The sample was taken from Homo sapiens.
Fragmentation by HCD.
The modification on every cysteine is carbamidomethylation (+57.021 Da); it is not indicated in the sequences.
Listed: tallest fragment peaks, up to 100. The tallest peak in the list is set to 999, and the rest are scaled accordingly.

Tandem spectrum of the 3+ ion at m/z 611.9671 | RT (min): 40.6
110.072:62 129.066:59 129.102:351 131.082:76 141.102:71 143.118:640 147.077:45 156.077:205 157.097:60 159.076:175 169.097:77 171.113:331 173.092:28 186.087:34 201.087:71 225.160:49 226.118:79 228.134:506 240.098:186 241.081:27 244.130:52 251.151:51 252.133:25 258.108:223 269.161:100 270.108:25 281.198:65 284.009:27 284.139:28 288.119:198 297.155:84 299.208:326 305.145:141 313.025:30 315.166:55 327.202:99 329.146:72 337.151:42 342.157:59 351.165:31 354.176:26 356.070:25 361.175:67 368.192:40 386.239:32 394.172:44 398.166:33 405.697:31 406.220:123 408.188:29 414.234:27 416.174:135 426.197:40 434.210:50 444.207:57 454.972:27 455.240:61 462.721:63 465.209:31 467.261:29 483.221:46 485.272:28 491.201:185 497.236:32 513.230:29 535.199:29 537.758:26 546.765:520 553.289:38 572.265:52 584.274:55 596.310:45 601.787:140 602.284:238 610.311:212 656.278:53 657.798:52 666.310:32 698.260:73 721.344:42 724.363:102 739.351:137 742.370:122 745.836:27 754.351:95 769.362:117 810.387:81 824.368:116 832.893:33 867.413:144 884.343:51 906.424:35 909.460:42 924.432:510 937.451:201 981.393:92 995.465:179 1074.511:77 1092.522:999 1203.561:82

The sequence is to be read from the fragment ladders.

Precursor at m/z 611.9671 and 3+, hence neutral mass 1832.879 Da.

With water plus a proton (19.018) as the starting point, the y ladder from the C-terminus reads:
y1 156.077: +137.059 = H
y2 269.161: +113.084 = L/I
y3 406.220: +137.059 = H
y4 553.289: +147.069 = F
y5 610.311: +57.022 = G
y6 739.351: +129.040 = E
y7 810.387: +71.036 = A
y8 867.413: +57.026 = G
y9 924.432: +57.019 = G
y10 995.465: +71.033 = A
y11 1092.522: +97.057 = P
End of the y ladder to MH+: 741.36 = a stretch of undetermined residues

b series | from N-terminus | start H+ (1.007):
b2 171.113: +170.106 = a gap that may be A + V, or G + L/I (this step gives no order)
b3 228.134: +57.021 = G
b4 327.202: +99.068 = V
b5 414.234: +87.032 = S
b6 485.272: +71.038 = A
b8 742.370: +257.098 = a gap that may be A + W, or C(+57.02) + P, or E + Q (this step gives no order)

From these steps alone: <170.106>GVSA<257.098>PAGGAEGFHLH. Any L could be I.

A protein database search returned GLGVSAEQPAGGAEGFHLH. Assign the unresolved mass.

Gap 170.106 -> GL (170.106)
Gap 257.098 -> EQ (257.101)
Total: 1832.881 Da calculated, 1832.879 Da from the precursor.

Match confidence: high, 99%
Assigned peaks:
  110.072 H immonium
  129.066 internal AG
  129.102 internal GV-CO
  131.082 internal SA-CO
  141.102 internal PA-CO
  143.118 a_2
  156.077 y_1
  157.097 internal GV
  159.076 internal SA
  169.097 internal PA
  171.113 b_2
  173.092 internal AE-CO
  186.087 internal AGG
  201.087 internal AE
  226.118 internal QP
  228.134 b_3
  240.098 internal EQ-H2O
  244.130 internal GVS
  251.151 y_2-H2O
  258.108 internal EQ
  269.161 y_2
  270.108 internal SAE-H2O
  288.119 internal SAE
  297.155 internal QPA
  299.208 a_4
  315.166 internal GVSA
  327.202 b_4
  329.146 internal AEQ
  342.157 internal GFH
  354.176 internal QPAG
  361.175 y_6-H2O^2
  386.239 a_5
  405.697 y_7^2
  406.220 y_3
  414.234 b_5
  416.174 internal SAEQ
  426.197 internal AEQP
  434.210 y_8^2
  455.240 internal GFHL
  462.721 y_9^2
  467.261 b_6-H2O
  483.221 internal PAGGAE
  485.272 b_6
  537.758 y_11-H2O^2
  546.765 y_11^2
  553.289 y_4
  596.310 b_7-H2O
  601.787 y_12-H2O^2
  602.284 y_12-NH3^2
  610.311 y_5
  666.310 y_13-H2O^2
  721.344 y_6-H2O
  724.363 b_8-H2O
  739.351 y_6
  742.370 b_8
  745.836 y_15-NH3^2
  754.351 y_15^2
  810.387 y_7
  867.413 y_8
  906.424 y_9-H2O
  924.432 y_9
  995.465 y_10
  1074.511 y_11-H2O
  1092.522 y_11
  1203.561 y_12-NH3